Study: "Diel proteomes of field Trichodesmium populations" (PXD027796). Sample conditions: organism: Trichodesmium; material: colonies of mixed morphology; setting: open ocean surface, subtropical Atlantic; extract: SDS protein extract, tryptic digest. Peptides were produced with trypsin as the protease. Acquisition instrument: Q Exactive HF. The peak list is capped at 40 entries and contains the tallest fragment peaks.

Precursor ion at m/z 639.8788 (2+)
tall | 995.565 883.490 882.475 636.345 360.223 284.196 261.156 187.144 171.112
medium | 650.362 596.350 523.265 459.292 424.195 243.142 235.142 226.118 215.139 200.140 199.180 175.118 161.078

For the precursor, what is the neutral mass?
The value is 1277.743 Da, the product of (m/z − 1.00728) and 2.

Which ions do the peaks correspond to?
b3+ at 284.20, y8+ at 882.48, y9+ at 995.57, b2+ at 171.11, y2+ at 261.16, int. LT-CO at 187.14, y3+ at 360.22, y6-NH3+ at 650.36, int. TNAH at 424.20, y5+ at 596.35, y4+ at 459.29, int. LT at 215.14, y2-H2O+ at 243.14

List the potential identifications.
GIILTNAHVVNK
Est. probability: 99%